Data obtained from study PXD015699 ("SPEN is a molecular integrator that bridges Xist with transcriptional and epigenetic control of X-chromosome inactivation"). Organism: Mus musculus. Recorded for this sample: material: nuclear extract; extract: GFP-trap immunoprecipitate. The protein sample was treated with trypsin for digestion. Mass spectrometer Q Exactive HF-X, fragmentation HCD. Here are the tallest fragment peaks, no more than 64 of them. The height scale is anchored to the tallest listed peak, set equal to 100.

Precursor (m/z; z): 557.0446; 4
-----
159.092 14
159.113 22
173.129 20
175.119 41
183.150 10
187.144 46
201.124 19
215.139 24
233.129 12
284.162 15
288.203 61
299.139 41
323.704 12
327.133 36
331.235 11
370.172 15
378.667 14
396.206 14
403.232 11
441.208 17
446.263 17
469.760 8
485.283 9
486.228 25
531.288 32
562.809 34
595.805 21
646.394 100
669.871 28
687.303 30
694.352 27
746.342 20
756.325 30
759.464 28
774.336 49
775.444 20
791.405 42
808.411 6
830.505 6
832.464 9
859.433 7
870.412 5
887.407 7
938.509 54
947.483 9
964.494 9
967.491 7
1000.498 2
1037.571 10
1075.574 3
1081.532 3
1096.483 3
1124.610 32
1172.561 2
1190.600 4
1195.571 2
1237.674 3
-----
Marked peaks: y1 +R 175.119; y5 646.394; y5^2+ 323.704; y6 +E 775.444; y7 +Y 938.509; y7^2+ 469.760; y8 +V 1037.571; y9 +S 1124.610; y9^2+ 562.809; y10 +L 1237.674; y11^2+ +T 669.871; b4 486.228; b6 +SN 687.303; b7 +S 774.336; b8 +I 887.407; b7-18 756.325; b7-18^2+ 378.667; b17-18^2+ 967.491; a7 746.342; internal SI-28 173.129; internal IT-28 187.144; internal SI 201.124; internal IT 215.139
Best match: REAESNSITLSVYEPFKVR
How sure: almost certain, 99%
Mods: none
Calculated monoisotopic mass: 2224.1488 Da
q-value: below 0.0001